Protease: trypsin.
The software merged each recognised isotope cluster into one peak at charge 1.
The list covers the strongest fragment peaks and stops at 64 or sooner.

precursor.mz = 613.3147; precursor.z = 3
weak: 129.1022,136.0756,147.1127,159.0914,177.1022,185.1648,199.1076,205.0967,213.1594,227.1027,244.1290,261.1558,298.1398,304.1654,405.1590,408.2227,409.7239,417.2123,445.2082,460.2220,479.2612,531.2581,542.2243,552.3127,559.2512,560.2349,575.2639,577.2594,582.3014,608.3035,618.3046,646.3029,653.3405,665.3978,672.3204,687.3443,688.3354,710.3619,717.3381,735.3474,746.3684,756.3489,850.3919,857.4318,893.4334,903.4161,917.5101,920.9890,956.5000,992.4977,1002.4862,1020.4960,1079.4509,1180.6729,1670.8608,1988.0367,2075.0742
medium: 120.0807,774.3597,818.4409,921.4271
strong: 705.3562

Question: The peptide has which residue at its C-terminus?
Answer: K = lysine.

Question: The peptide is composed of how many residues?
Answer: 17 residues in total.

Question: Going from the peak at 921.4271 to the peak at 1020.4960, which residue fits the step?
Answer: Gap 99.0689: valine (V), residue mass 99.0684.

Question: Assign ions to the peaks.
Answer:
- y6, 705.36
- imm(F), 120.08
- b8, 774.36
- b9, 921.43
- y7, 818.44
- y4, 479.26
- b10, 1020.50
- b6, 646.30
- PEA internal, 298.14
- b7, 717.34
- VI-CO internal, 185.16
- y6-NH3, 688.34
- a9, 893.43
- y5, 608.30
- y3, 408.22
- y8, 917.51
- y2, 261.16
- b9-CH4SO, 857.43
- PE internal, 227.10
- y1-H2O, 129.10
- PEAF internal, 445.21
- b9-H2O, 903.42
- a8, 746.37
- b8-CH4SO, 710.36
- y7^2, 409.72
- b10-CH4SO, 956.50
- PEAFN internal, 559.25
- b8-H2O, 756.35
- b3, 405.16
- PE-CO internal, 199.11
- y1, 147.11
- GF-CO internal, 177.10
- VI internal, 213.16
- b10-H2O, 1002.49
- b5, 575.26
- y6-H2O, 687.34
- a10, 992.50
- b6-CH4SO, 582.30
- imm(W), 159.09
- b7-CH4SO, 653.34
- a6, 618.30
- y2-NH3, 244.13
- GF internal, 205.10
- GFV internal, 304.17

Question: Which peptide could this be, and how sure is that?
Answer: WAM[Oxidation]LGAAGFVIPEAFNK
P(correct): 0.98
Other candidates: nothing close